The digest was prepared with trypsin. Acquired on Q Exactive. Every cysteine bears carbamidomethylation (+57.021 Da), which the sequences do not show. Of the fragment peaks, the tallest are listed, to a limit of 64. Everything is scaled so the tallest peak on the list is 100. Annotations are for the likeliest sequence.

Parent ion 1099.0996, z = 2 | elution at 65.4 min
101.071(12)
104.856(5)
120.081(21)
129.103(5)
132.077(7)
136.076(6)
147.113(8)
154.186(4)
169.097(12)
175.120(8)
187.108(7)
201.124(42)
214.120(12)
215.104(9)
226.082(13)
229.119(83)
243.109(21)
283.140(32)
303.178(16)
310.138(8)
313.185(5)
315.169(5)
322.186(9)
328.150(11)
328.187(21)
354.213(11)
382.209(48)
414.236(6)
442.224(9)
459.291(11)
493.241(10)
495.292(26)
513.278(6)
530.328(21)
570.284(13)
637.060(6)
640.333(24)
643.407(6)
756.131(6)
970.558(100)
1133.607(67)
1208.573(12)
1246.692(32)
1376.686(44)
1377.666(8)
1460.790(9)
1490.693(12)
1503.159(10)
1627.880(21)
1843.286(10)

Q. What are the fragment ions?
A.
- 147.113: y1 +K
- 459.291: y4 +QIA
- 530.328: y5 +A
- 643.407: y6 +L
- 970.558: y9 +PET
- 1133.607: y10 +Y
- 1246.692: y11 +I
- 1627.880: y15
- 229.119: b2 +DL
- 328.187: b3 +V
- 442.224: b4 +N
- 570.284: b5 +Q
- 129.103: y1-H2O
- 201.124: a2
- 414.236: a4
- 169.097: internal-PA
- 243.109: internal-NQ
- 283.140: internal-PAN
- 310.138: internal-PET-H2O
- 313.185: internal-LAQ
- 328.150: internal-PET
- 382.209: internal-PANV
- 495.292: internal-PANVI
- 101.071: immonium Q
- 136.076: immonium Y

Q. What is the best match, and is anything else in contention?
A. DLVNQPANVIYPETLAQIAK
Probability correct: 99%
Also possible: n/a

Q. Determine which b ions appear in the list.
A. b2, b3, b4 and b5.